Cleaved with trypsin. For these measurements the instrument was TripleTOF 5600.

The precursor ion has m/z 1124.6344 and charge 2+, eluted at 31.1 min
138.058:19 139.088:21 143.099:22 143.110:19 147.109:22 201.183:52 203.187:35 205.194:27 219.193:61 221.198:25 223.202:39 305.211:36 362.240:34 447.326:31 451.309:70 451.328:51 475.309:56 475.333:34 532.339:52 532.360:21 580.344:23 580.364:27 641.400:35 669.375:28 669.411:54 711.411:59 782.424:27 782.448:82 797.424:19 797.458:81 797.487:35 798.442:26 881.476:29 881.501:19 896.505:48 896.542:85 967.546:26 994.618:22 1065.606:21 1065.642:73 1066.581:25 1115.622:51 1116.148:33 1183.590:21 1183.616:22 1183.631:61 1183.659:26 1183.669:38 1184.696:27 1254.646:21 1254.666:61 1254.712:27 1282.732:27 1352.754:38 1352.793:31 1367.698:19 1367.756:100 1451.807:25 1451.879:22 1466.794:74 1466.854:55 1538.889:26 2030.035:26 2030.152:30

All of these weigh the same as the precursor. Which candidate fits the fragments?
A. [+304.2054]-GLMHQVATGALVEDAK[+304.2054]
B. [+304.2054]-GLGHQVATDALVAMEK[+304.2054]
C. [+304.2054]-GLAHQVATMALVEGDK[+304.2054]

[+304.2054]-GLGHQVATDALVAMEK[+304.2054], candidate B. For the b and y ions, the match counts are 2 for A, 18 for B and 2 for C.

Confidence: confident, 99%
Fragment matches: 305.211 is whole tag | 362.240 is b1 | 447.326 is a2 | 475.309 is b2 | 532.339 is b3 | 580.364 is y2 | 669.411 is b4 | 711.411 is y3 | 782.448 is y4 | 797.458 is b5 | 881.501 is y5 | 896.542 is b6 | 967.546 is b7 | 1065.642 is y7 | 1115.622 is p-H2O(2+) | 1183.631 is b9 | 1254.666 is b10 | 1352.754 is y10 | 1367.756 is b11 | 1451.807 is y11 | 1466.854 is b12